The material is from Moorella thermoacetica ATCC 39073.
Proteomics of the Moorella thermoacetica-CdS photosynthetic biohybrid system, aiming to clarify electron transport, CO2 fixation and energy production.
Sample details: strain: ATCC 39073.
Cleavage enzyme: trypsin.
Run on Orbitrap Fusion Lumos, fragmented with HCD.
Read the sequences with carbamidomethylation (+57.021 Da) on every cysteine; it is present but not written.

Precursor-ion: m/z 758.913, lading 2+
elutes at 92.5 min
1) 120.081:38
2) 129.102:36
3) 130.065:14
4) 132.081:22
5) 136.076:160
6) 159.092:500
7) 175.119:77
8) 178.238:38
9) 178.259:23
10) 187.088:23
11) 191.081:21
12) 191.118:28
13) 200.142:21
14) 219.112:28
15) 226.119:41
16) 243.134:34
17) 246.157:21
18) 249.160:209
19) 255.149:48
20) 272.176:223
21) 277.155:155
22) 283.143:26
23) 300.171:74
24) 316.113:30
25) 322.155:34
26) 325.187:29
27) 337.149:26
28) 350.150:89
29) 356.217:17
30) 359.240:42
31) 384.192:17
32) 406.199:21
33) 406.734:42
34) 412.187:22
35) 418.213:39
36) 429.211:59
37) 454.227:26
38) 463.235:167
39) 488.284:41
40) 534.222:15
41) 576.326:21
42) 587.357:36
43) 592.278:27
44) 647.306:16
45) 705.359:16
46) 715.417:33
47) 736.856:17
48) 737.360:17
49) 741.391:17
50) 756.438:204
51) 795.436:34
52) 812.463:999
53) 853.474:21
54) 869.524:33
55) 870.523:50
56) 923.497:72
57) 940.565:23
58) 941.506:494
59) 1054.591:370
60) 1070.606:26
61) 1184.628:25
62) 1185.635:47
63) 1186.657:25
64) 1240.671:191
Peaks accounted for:
ion	m/z
y1 +R	175.119
y2 +A	246.157
y3 +L	359.240
y4 +E	488.284
y5 +V	587.357
y6 +Q	715.417
y7 +P	812.463
y7++	406.734
y8 +E	941.506
y9 +I	1054.591
y10 +W	1240.671
b2 +LY	277.155
b3 +W	463.235
b5 +IE	705.359
y7-NH3	795.436
y8-H2O	923.497
a2	249.160
int. PQ	226.119
int. IE	243.134
int. WI-CO	272.176
int. WI	300.171
int. YW-CO	322.155
int. PQV	325.187
int. YW	350.150
int. WIE	429.211
int. EPQV	454.227
int. YWIE	592.278
Imm-Y	136.076
Imm-W	159.092
Match: LYWIEPQVELAR, 99%
Modifications: none; Elemental formula: C72H109N17O19; Monoisotopic mass: 1515.8086 Da; Explained intensity: 80%; Precursor neutral mass: 1515.811 Da; Peptide ends: one end was not made by the enzyme; Residues the ladder does not order: L1-Y2